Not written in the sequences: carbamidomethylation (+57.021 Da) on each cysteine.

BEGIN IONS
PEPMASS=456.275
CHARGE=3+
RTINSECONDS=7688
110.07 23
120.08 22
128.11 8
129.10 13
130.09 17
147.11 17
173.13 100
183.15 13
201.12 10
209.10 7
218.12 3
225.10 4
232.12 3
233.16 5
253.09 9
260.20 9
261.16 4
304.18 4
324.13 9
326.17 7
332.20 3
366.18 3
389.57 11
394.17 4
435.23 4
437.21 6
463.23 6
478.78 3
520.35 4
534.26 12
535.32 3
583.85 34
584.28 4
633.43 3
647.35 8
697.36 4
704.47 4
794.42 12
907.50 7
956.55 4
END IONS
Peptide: SLPLDHALFIIK (99%)
Mods: none; Formula: C66H107N15O16; Theoretical neutral mass: 1365.8020 Da; Matched intensity: 85%; Backbone bonds with an ion: 8 of 11; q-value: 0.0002; Protein: BMA-HRP-2, isoform a (Bma-hrp-2, A0A0I9NB42); Residues: 193-204; Organism: Brugia malayi; Measured neutral mass: 1365.803 Da; Order not fixed by the main ion series: S1-L2, D5-H6, F9-I10
Explained peaks: 147.11 y1 +K | 260.20 y2 +I | 520.35 y4 +FI | 633.43 y5 +L | 704.47 y6 +A | 956.55 y8 +DH | 478.78 y8 2+ | 535.32 y9 2+ +L | 583.85 y10 2+ +P | 389.57 y10 3+ | 201.12 b2 +SL | 129.10 y1-H2O | 130.09 y1-NH3 | 173.13 a2 | 209.10 internal HA | 225.10 internal DH-CO | 233.16 internal LF-CO | 253.09 internal DH | 261.16 internal LF | 324.13 internal DHA | 326.17 internal PLD | 332.20 internal ALF | 366.18 internal LDH | 437.21 internal LDHA | 463.23 internal PLDH | 534.26 internal PLDHA | 647.35 internal PLDHAL | 110.07 immonium H | 120.08 immonium F

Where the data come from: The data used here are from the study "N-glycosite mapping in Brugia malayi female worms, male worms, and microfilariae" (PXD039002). Taxonomy: Brugia malayi. Cleavage enzyme: trypsin. Instrument = Q Exactive; fragmentation = HCD.